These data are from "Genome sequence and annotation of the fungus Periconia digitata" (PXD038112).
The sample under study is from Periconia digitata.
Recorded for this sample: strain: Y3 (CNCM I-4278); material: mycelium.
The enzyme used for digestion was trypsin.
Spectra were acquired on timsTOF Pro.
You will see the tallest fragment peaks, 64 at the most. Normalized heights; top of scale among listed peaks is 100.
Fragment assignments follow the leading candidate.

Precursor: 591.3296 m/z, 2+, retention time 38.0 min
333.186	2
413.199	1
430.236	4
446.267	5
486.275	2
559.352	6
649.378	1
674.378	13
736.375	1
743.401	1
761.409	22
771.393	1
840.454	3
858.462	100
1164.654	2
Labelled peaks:
- y3, 333.186
- y4, 446.267
- y5, 559.352
- y6, 674.378
- y7, 761.409
- y8, 858.462
- y9^2, 486.275
- b7, 736.375
- y7-18, 743.401
- y8-18, 840.454
- int IPSD, 413.199
Sequence: [Gln->pyro-Glu]-QVIPSDILSAR
Est. probability: 99%
Other candidates: none
Cleavages seen: 7 of 10 | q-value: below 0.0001 | Organism: Periconia digitata | Measured neutral mass: 1180.645 Da